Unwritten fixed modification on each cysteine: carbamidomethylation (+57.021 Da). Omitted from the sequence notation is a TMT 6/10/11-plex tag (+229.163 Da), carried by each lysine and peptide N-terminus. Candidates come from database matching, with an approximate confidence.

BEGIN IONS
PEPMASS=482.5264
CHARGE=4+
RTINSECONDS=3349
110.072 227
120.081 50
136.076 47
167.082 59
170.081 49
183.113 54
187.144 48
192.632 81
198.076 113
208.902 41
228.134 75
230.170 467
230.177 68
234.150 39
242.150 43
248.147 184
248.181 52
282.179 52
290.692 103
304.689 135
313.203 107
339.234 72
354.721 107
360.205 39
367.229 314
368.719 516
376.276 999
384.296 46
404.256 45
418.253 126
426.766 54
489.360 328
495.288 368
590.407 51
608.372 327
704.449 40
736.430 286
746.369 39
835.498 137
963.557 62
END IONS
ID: HQLQVQMENTLK, 99%
Mods: only the fixed ones
Elemental formula: C78[13C]8H145N21[15N]2O24S
Theoretical neutral mass: 1926.0763 Da
Share of listed intensity explained: 79%
Neutral mass: 1926.076 Da
Interpreted peaks: immonium H 110.072; internal QV 228.134; cleaved tag 230.170; internal QL 242.150; b2^2+ 248.147; b3^2+ 304.689; a1 339.234; b4-NH3^2+ 360.205; b1 367.229; b4^2+ 368.719; y1 376.276; b5^2+ 418.253; y2 489.360; b2 495.288; y3 590.407; b3 608.372; y4 704.449; b4 736.430; b5 835.498; b6 963.557

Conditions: Sample origin: Homo sapiens. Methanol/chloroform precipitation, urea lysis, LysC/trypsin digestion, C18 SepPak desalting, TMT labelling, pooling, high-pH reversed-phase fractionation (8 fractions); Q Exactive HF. Sample details: run type: fraction series; material: cells; fraction: 5. Digestion of the proteins employed trypsin. Instrument used: Q Exactive HF. Fragmentation used: HCD.